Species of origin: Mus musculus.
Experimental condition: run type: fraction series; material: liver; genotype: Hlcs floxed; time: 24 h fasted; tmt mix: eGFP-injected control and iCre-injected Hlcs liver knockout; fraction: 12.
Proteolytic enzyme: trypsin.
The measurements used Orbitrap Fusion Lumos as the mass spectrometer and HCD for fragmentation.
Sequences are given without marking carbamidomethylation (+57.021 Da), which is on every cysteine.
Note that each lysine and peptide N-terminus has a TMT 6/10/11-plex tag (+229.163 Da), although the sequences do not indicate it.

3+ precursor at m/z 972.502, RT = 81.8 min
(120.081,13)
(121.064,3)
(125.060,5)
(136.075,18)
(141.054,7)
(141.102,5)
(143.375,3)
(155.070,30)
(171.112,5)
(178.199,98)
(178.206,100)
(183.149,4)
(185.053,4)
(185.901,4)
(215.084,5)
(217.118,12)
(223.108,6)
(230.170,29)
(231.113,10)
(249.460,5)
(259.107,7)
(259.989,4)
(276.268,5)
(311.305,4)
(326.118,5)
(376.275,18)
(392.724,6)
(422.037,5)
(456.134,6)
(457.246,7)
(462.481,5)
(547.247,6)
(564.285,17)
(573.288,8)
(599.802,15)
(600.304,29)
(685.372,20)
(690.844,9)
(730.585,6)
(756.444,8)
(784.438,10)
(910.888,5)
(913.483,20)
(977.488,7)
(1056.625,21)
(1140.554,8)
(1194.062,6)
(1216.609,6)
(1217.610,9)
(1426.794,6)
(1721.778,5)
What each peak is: 217.118: y2 +PT | 977.488: y9 | 1140.554: y10 +Y | 685.372: b5 | 784.438: b6 +V | 913.483: b7 +E | 1216.609: b10 +MTA | 756.444: a6 | 136.075: immonium Y | 230.170: tag ion | 1217.610: b10 isotope
Proposed peptide: APSAEVEMTAYVLLAYLTSESSRPT
ID confidence: 0.90
Runners-up: n/a
Mods: only the fixed ones
Formula: C126[13C]4H208N29[15N]O43S
Calculated mass: 2914.4837 Da
Intensity explained: 22%
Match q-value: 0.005
Protein match: Pregnancy zone protein (Pzp, Q61838)
Species: Mus musculus
Measured neutral mass: 2914.484 Da